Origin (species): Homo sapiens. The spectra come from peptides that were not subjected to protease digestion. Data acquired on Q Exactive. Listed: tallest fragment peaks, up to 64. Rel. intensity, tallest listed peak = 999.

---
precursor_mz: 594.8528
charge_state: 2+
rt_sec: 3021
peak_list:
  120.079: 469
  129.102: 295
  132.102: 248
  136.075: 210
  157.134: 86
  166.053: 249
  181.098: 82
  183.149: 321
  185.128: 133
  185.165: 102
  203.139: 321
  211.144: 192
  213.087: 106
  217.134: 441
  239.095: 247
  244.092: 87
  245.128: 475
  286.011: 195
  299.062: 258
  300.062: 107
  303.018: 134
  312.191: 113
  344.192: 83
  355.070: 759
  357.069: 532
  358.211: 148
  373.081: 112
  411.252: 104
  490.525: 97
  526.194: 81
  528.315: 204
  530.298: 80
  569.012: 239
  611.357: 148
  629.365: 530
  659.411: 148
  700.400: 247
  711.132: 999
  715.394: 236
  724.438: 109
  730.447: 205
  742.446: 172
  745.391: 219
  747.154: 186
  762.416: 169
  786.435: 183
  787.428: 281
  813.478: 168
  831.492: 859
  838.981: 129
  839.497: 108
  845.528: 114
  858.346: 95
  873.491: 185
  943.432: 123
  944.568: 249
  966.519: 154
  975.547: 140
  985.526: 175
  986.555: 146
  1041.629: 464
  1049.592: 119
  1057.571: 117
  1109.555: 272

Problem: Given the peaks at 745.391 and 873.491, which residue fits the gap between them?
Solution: Gap 128.100: lysine (K), residue mass 128.095.

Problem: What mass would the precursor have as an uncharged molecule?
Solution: Using (m/z − 1.00728) × 2, the mass is 1187.691 Da.

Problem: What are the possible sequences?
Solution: FPITASQKIAL
Estimated confidence: secure, 99%

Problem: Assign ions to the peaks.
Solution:
mz,ion
132.102,y1
203.139,y2
659.411,y6
730.447,y7
831.492,y8
944.568,y9
1041.629,y10
245.128,b2
358.211,b3
530.298,b5
745.391,b7
873.491,b8
986.555,b9
185.128,y2-H2O
813.478,y8-H2O
217.134,a2
312.191,int. PIT
344.192,int. SQK
120.079,Imm-F

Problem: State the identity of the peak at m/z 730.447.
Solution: m/z: 730.447 | Ion: y7 | Description: the last 7 residues (ASQKIAL), charge 1+

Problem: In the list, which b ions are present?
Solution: b2, b3, b5, b7, b8 and b9.

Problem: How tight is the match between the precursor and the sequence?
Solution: The calculated m/z equals 594.8530; accordingly, the error equals -0.3 ppm.